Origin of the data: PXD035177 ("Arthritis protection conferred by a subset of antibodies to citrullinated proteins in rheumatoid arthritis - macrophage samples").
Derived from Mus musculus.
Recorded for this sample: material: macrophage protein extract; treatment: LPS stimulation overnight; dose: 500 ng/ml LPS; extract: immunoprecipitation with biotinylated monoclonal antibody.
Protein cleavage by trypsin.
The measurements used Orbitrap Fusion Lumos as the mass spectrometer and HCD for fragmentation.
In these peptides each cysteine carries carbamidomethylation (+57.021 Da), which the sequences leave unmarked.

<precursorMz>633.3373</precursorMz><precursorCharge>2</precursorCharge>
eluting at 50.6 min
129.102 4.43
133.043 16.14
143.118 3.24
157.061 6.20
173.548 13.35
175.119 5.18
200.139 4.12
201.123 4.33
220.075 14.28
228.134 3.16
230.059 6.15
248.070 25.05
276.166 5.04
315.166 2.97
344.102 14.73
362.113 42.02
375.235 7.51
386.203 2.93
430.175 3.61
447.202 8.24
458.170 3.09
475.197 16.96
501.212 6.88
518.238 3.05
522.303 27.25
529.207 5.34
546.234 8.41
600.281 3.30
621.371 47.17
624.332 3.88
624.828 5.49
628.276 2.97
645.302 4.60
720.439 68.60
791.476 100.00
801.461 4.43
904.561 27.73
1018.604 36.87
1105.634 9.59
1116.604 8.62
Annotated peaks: 175.119 [y1 +R]; 276.166 [y2 +T]; 375.235 [y3 +V]; 522.303 [y4 +F]; 621.371 [y5 +V]; 720.439 [y6 +V]; 791.476 [y7 +A]; 904.561 [y8 +L]; 1018.604 [y9 +N]; 1105.634 [y10 +S]; 248.070 [b2 +CS]; 362.113 [b3 +N]; 475.197 [b4 +L]; 546.234 [b5 +A]; 645.302 [b6 +V]; 230.059 [b2-18]; 344.102 [b3-18]; 458.170 [b4-17]; 529.207 [b5-17]; 628.276 [b6-17]; 133.043 [a1]; 220.075 [a2]; 447.202 [a4]; 518.238 [a5]; 624.332 [precursor-18^2]; 624.828 [precursor-17^2]; 200.139 [internal-NL-28]; 201.123 [internal-VT]; 228.134 [internal-NL]; 315.166 [internal-SNL]; 386.203 [internal-SNLA]
Likeliest peptide: CSNLAVVFVTR
Certainty: firm
Alternative assignments: none in contention
Elemental formula: C55H92N16O16S
Theoretical neutral mass: 1264.6598 Da
Mass error: +0.2 ppm
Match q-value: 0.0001
Neutral mass: 1264.660 Da
Order taken from the database: none